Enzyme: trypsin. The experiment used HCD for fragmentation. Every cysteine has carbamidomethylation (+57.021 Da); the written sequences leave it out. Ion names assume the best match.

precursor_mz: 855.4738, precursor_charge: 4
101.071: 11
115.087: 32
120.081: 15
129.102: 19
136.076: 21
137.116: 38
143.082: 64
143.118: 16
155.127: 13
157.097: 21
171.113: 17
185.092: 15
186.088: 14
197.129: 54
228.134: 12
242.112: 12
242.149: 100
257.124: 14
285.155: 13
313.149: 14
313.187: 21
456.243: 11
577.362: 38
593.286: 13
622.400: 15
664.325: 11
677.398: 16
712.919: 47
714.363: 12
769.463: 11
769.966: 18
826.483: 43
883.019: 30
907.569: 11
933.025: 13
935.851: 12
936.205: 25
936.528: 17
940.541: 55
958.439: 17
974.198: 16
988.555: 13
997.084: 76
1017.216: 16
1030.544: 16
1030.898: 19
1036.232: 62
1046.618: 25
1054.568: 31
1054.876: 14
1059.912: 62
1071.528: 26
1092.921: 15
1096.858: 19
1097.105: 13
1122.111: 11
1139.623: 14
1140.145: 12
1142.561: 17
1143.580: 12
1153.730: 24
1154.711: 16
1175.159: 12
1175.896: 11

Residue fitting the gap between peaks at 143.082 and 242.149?
Difference 99.067, in line with valine (V) (residue mass 99.068).

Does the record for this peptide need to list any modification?
Negative.

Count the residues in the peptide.
Length: 34 residues.

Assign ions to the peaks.
* 1153.730 = y11
* 577.362 = y11 2+
* 677.398 = y13 2+ +AE
* 712.919 = y14 2+ +A
* 769.463 = y15 2+ +L
* 826.483 = y16 2+ +N
* 883.019 = y17 2+ +I
* 940.541 = y18 2+ +D
* 997.084 = y19 2+ +L
* 1046.618 = y20 2+ +V
* 974.198 = y28 3+
* 1017.216 = y29 3+ +E
* 1036.232 = y30 3+ +G
* 1059.912 = y31 3+ +A
* 1092.921 = y32 3+ +V
* 143.082 = b2 +AA
* 242.149 = b3 +V
* 313.187 = b4 +A
* 958.439 = b10
* 1071.528 = b11 +I
* 1142.561 = b12 +A
* 664.325 = b14 2+ +GQ
* 129.102 = y1-H2O
* 988.555 = y19-NH3 2+
* 115.087 = a2
* 143.118 = int. AV-CO
* 157.097 = int. GV
* 171.113 = int. AV
* 186.088 = int. GQ
* 228.134 = int. QV
* 257.124 = int. AGQ
* 285.155 = int. GQV
* 456.243 = int. QVLD
* 101.071 = Q immonium
* 769.966 = y15 2+ M+1

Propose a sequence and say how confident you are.
AAVAGEDGRMIAGQVLDINLAAEPKVNRGKAGVK (99%)

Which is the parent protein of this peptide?
Heterogeneous nuclear ribonucleoproteins C1/C2 (HNRNPC, P07910), residues 65 to 98.

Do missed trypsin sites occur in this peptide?
The count is 4, after R9, K25, R28 and K30.

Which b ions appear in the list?
b2, b3, b4, b10, b11, b12 and b14.

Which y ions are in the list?
y11, y13, y14, y15, y16, y17, y18, y19, y20, y28, y29, y30, y31 and y32.